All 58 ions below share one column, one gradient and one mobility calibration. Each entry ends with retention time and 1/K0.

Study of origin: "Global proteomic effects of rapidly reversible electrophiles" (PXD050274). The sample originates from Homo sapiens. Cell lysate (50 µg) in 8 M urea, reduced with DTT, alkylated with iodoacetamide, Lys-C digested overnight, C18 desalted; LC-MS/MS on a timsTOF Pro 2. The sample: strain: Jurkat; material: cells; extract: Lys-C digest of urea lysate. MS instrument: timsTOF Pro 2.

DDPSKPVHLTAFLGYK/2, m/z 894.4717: 34.0 min, 1/K0 1.072
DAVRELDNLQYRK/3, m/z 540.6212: 26.3 min, 1/K0 0.789
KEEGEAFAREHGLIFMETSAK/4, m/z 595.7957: 30.6 min, 1/K0 0.827
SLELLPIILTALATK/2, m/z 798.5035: 56.8 min, 1/K0 1.104
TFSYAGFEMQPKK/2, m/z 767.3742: 30.6 min, 1/K0 1.042
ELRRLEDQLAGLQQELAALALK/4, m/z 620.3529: 49.8 min, 1/K0 0.859
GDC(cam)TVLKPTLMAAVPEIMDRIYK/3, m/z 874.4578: 45.2 min, 1/K0 1.116
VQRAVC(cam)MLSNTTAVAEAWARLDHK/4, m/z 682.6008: 38.4 min, 1/K0 0.885
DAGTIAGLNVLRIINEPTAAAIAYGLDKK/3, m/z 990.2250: 49.4 min, 1/K0 1.198
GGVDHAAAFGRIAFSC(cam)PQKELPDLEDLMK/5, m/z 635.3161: 41.7 min, 1/K0 0.848
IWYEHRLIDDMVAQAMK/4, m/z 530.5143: 39.9 min, 1/K0 0.792
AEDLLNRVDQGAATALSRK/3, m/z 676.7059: 32.9 min, 1/K0 0.932
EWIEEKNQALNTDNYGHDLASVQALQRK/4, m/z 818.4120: 32.4 min, 1/K0 1.004
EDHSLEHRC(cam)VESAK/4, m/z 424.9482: 13.8 min, 1/K0 0.711
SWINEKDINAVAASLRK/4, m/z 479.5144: 35.9 min, 1/K0 0.780
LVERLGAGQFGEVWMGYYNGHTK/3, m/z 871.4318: 37.6 min, 1/K0 1.074
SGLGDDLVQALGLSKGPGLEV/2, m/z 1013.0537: 50.4 min, 1/K0 1.150
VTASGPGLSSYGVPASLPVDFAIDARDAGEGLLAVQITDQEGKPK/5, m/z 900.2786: 50.3 min, 1/K0 1.125
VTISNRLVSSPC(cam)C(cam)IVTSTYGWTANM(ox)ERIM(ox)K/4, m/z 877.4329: 36.8 min, 1/K0 1.034
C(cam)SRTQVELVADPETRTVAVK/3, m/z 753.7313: 26.7 min, 1/K0 1.001
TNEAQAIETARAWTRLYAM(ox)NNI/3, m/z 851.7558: 41.2 min, 1/K0 0.944
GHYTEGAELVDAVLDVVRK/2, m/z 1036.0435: 44.6 min, 1/K0 1.254
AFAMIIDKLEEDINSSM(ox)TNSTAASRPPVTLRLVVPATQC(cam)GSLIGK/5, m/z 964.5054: 44.7 min, 1/K0 1.116
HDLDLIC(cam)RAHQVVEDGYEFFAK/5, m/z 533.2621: 45.2 min, 1/K0 0.836
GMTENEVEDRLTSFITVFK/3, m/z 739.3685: 47.9 min, 1/K0 0.949
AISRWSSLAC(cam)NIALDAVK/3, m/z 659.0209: 39.4 min, 1/K0 0.904
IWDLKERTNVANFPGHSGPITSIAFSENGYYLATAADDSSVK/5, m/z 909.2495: 40.5 min, 1/K0 1.118
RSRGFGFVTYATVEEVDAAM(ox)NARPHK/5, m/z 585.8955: 32.1 min, 1/K0 0.862
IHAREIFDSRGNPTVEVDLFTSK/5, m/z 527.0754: 34.5 min, 1/K0 0.828
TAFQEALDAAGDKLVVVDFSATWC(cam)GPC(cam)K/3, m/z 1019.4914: 47.6 min, 1/K0 1.123
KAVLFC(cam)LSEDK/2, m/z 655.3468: 29.9 min, 1/K0 0.946
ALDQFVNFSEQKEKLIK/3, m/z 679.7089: 33.8 min, 1/K0 0.916
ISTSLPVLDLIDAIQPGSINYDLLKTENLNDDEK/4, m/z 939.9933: 55.4 min, 1/K0 0.928
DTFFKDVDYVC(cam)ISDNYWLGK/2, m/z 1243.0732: 45.5 min, 1/K0 1.260
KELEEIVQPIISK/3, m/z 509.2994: 32.9 min, 1/K0 0.806
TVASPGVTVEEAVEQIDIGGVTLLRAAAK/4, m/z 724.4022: 54.8 min, 1/K0 0.971
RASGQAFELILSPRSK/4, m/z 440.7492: 30.8 min, 1/K0 0.754
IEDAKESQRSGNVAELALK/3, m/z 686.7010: 24.3 min, 1/K0 0.878
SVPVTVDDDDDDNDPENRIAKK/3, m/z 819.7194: 23.7 min, 1/K0 0.937
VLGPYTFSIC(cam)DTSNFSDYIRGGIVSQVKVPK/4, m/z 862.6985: 44.5 min, 1/K0 1.044
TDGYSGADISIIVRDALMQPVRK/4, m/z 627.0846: 43.8 min, 1/K0 0.865
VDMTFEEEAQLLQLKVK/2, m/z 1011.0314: 41.2 min, 1/K0 1.225
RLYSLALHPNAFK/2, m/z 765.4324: 29.3 min, 1/K0 1.042
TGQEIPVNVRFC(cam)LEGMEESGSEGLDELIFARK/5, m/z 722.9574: 47.1 min, 1/K0 0.917
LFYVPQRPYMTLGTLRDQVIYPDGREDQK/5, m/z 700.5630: 38.7 min, 1/K0 0.952
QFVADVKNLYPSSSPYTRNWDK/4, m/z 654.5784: 34.1 min, 1/K0 0.896
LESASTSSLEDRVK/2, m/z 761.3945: 22.6 min, 1/K0 1.007
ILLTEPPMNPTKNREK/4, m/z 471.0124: 26.1 min, 1/K0 0.742
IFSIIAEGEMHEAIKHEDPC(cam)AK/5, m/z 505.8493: 32.6 min, 1/K0 0.793
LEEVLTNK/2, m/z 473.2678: 22.8 min, 1/K0 0.812
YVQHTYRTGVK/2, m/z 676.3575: 14.1 min, 1/K0 0.929
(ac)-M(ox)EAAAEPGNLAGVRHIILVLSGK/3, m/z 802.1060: 47.0 min, 1/K0 0.960
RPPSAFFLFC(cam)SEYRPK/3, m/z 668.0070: 36.2 min, 1/K0 0.934
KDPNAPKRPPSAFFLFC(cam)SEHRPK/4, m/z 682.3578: 27.5 min, 1/K0 0.931
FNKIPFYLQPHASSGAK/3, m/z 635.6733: 29.8 min, 1/K0 0.903
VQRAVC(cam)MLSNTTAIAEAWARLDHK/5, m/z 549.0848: 40.2 min, 1/K0 0.811
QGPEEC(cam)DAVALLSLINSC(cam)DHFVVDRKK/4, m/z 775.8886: 43.6 min, 1/K0 0.931
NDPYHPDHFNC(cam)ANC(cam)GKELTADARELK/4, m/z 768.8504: 25.9 min, 1/K0 0.956